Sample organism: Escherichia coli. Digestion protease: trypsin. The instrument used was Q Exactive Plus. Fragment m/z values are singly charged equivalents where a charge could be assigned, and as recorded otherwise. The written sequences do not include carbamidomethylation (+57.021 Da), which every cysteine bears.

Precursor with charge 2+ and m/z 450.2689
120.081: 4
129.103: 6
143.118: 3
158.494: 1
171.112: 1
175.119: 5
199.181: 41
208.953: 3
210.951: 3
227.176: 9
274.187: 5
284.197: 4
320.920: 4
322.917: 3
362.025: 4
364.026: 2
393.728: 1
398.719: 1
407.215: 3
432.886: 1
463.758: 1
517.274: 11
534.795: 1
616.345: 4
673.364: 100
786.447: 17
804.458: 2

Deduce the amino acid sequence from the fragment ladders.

Precursor m/z 450.2689 at 2+ works out to 898.523 Da neutral mass.

y series, read from the C-terminus, beginning at water plus a proton (19.018):
y1 175.119: +156.101 = R
y2 274.187: +99.068 = V
y4 517.274: +243.087 = perhaps D + Q, or E + N, or G + W (order unknown)
y5 616.345: +99.071 = V
y6 673.364: +57.019 = G
y7 786.447: +113.083 = L/I
How far from the last y ion to MH+? 113.08 = L/I

b-ion ladder, read starting at the N-terminus, from a single proton (1.007):
b2 227.176: +226.169 = possibly L/I + L/I
b3 284.197: +57.021 = G

Putting the steps together: LLGV<243.087>VR. This is not a full sequence. L is written for L/I.

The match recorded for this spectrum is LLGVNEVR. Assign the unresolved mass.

The gap of 243.087 is NE, calculated 243.086.
Calculated mass 898.524 Da; observed 898.523 Da.

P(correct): 99%
Fragment ions: 673.364: y6, 199.181: a2, 786.447: y7, 517.274: y4, 227.176: b2, 274.187: y2, 175.119: y1, 284.197: b3, 616.345: y5, 143.118: internal LG-CO, 171.112: internal LG, 393.728: y7^2